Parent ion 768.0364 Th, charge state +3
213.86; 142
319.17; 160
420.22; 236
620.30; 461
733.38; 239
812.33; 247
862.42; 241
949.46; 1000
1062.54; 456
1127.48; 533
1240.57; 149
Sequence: HSWGNTELSDLLSELEATSGR
Probability: 90%
Formula: C97H152N28O37
Neutral mass: 2301.087 Da
Explained peaks: 319.17 (y3 +SGR) | 420.22 (y4 +T) | 620.30 (y6 +EA) | 733.38 (y7 +L) | 862.42 (y8 +E) | 949.46 (y9 +S) | 1062.54 (y10 +L) | 812.33 (b7) | 1127.48 (b10 +LSD) | 1240.57 (b11 +L)

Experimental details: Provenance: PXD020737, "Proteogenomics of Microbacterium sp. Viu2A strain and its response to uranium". The sample material stems from Microbacterium sp. Experimental condition: strain: Viu2A. The protein sample was treated with trypsin for digestion. For these measurements the instrument was Q Exactive HF.